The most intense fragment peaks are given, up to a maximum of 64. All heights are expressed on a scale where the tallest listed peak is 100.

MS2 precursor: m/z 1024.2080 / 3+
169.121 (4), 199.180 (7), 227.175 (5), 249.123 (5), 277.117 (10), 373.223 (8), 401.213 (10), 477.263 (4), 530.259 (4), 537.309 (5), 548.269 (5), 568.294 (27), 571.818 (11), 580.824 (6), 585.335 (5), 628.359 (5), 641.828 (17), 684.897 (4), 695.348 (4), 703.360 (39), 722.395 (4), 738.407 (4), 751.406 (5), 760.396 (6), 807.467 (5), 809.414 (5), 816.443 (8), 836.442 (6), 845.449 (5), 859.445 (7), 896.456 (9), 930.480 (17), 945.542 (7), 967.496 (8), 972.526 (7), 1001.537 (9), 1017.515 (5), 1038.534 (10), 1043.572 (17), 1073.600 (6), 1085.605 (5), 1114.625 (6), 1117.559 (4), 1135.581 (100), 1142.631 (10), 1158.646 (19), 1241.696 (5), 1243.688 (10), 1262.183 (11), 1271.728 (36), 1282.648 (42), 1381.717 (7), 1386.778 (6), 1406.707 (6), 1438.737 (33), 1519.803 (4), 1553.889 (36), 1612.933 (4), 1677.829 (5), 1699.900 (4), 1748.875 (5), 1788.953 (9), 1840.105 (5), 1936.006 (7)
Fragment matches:
199.180,int. LL-CO
227.175,int. LL
249.123,a2
277.117,b2
373.223,int. PFK
401.213,y3
530.259,b5-H2O
548.269,b5
568.294,y11²⁺
585.335,y5
641.828,y12²⁺
695.348,b12-NH3²⁺
722.395,y6
760.396,b13²⁺
809.414,y7
836.442,b15-H2O²⁺
845.449,b15²⁺
896.456,y8
967.496,y9
1038.534,y10
1117.559,y11-H2O
1135.581,y11
1262.183,y23²⁺
1282.648,y12
1381.717,y13
1406.707,b12
1438.737,y14
1519.803,b13
1788.953,b16
Sequences that fit: {"FELGTPFKPFNQLLGVFPAASSHALPER": "99%"}
Formula: C145H216N36O38
Precursor error: -1.8 ppm
Matched intensity: 53%
Backbone bonds with an ion: 15 of 27
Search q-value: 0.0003
Neutral mass: 3069.602 Da
Order not shown by the fragments: F1-E2, L3-T5, P6-Q12, A24-L25, P26-R28

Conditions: The sample was obtained from Arabidopsis thaliana. The protein sample was treated with trypsin for digestion.